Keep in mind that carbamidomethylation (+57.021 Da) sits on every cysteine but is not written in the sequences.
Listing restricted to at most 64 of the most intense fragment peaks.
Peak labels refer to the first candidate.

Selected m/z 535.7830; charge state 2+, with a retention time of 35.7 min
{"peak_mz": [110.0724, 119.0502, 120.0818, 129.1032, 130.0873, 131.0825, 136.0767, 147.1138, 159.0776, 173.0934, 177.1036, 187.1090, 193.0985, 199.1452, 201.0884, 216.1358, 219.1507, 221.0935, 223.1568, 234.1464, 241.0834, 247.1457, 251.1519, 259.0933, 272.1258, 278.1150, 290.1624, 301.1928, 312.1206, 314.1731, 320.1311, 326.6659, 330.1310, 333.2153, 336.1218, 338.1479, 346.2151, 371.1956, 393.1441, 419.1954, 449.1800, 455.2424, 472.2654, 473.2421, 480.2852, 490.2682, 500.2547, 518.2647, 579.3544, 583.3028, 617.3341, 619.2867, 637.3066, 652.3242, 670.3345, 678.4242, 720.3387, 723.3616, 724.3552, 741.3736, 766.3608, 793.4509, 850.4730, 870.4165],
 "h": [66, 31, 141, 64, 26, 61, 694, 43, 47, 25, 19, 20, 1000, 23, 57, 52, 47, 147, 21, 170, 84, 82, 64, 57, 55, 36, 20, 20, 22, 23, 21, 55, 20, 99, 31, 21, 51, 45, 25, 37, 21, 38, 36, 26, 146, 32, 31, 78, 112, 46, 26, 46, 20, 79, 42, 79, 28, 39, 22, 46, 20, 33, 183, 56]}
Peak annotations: y1 +K 147.11, y2 +S 234.15, y3 +V 333.22, y4 +F 480.29, y5 +V 579.35, y6 +V 678.42, y7 +D 793.45, y8 +G 850.47, b2 +GY 221.09, b3 +G 278.12, b4 +D 393.14, y1-18 129.10, y1-17 130.09, y2-18 216.14, b7-18 720.34, a2 193.10, int. VS 187.11, int. VV 199.15, int. VF-28 219.15, int. VF 247.15, int. GDV 272.13, int. DVV 314.17, int. YGD 336.12, int. VVF 346.22, int. GDVV 371.20, immonium F 120.08, immonium Y 136.08
Plausible peptides:
* GYGDVVFVSK (prob. 0.99)
Formula: C50H75N11O15
Mass error: +6.6 ppm
Source protein: Ketohexokinase (KHK, P50053)
Protein positions: 184-193
Taxon: Homo sapiens
Order not fixed by the main ion series: G1-Y2

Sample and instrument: In terms of species, the sample is from Homo sapiens. Peptide fragmentation: HCD.